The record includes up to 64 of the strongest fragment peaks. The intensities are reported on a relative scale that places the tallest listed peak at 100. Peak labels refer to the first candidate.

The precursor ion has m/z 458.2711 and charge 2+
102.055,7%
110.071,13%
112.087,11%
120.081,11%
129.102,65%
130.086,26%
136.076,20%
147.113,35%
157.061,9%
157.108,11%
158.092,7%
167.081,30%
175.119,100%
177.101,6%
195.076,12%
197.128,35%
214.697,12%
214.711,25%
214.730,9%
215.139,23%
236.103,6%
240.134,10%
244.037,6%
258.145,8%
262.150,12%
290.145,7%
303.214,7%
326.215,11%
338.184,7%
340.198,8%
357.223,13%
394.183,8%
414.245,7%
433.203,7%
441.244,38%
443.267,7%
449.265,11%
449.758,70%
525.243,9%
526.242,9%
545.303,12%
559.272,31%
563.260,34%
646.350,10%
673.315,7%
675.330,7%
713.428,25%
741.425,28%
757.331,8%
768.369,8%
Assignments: y1+ at 175.12 | y6+ at 646.35 | b3+ at 357.22 | b5+ at 545.30 | b7+ at 741.43 | y1-H2O+ at 157.11 | y1-NH3+ at 158.09 | b3-NH3+ at 340.20 | b4-NH3+ at 441.24 | a7+ at 713.43 | precursor-H2O++ at 449.27 | precursor-NH3++ at 449.76 | imm. R-NH3 at 112.09
Peptide candidates:
#1 RLSTSPVR | tentative, 60%

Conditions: The sample under study is from Mus musculus. Recorded for this sample: material: brain lysate; extract: RNA pulldown eluate (biotin elution). enzyme=trypsin. Acquisition instrument: Q Exactive HF.